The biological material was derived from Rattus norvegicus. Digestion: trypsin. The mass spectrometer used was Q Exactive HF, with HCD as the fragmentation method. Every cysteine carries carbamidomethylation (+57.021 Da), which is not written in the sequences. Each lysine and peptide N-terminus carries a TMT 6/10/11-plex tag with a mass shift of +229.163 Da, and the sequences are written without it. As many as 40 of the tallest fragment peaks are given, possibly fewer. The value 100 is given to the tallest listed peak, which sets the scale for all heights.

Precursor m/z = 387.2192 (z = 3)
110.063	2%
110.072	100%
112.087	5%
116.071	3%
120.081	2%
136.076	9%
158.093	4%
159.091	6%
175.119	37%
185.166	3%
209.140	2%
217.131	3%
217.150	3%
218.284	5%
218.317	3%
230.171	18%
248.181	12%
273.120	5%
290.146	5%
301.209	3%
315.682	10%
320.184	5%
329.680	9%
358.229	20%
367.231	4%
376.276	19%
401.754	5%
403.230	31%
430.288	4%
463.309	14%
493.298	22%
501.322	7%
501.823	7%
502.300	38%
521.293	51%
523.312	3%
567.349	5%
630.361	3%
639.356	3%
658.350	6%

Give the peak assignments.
[(110.072, "immonium H"), (112.087, "immonium R-NH3"), (136.076, "immonium Y"), (158.093, "y1-NH3+"), (175.119, "y1+"), (230.171, "tag ion"), (273.120, "y2-NH3+"), (290.146, "y2+"), (301.209, "b1+"), (320.184, "y5++"), (329.680, "b4++"), (358.229, "b2+"), (403.230, "y3+"), (493.298, "a3+"), (502.300, "y4+"), (521.293, "b3+"), (630.361, "a4+"), (639.356, "y5+"), (658.350, "b4+")]

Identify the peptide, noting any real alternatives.
AGYHVIDR
Assignment confidence: 99%
Not ruled out: none

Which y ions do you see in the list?
y1, y2, y3, y4 and y5.